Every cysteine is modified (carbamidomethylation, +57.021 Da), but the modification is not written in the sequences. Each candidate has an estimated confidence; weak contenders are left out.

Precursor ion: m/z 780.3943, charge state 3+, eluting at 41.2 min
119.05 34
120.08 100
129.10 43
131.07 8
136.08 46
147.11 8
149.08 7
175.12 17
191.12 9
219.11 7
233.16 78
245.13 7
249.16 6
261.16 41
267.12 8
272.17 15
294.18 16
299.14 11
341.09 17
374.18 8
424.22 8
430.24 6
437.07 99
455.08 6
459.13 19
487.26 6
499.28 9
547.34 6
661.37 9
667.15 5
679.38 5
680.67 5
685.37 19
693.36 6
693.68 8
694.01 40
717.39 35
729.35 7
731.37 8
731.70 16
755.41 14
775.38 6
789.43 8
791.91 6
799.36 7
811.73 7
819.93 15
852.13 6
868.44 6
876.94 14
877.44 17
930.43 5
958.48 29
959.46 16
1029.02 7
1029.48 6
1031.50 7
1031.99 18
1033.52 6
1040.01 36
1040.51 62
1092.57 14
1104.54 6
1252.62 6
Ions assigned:
175.12,y1+ +R
272.17,y2+ +P
547.34,y4+ +FK
661.37,y5+ +N
789.43,y6+ +Q
1252.62,y10+
876.94,y14++
958.48,y15++ +Y
1040.01,y16++ +Y
693.68,y16+++
731.37,y17+++ +L
261.16,b2+ +FL
424.22,b3+ +Y
959.46,b7+
1033.52,y8-NH3+
1104.54,y9-NH3+
868.44,y14-NH3++
1031.50,y16-NH3++
233.16,a2+
487.26,internal-NFKP
120.08,F immonium
136.08,Y immonium
731.70,y17+++ iso1
877.44,y14++ iso1
1040.51,y16++ iso1
Top hit: FLYYDEKKMANFQNFKPR
Est. probability: 99%
Alternatives: -
Modifications: none; Formula: C110H159N27O28S; Monoisotopic mass: 2338.1569 Da; Matched intensity: 50%; Bond coverage: 11 of 17; Source protein: Hypoxia-inducible factor 1-alpha inhibitor (HIF1AN, Q9NWT6); Protein's organism: Homo sapiens; Measured neutral mass: 2338.161 Da; Order not fixed by the main ion series: D5-K7, M9-F12, F15-K16

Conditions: Species sampled: Homo sapiens. Recorded for this sample: strain: HEK293T; medium: DMEM with 10% fetal calf serum and 2 mM glutamine; method: Q Exactive, HCD, label-free. Protease: trypsin. Fragmentation: HCD.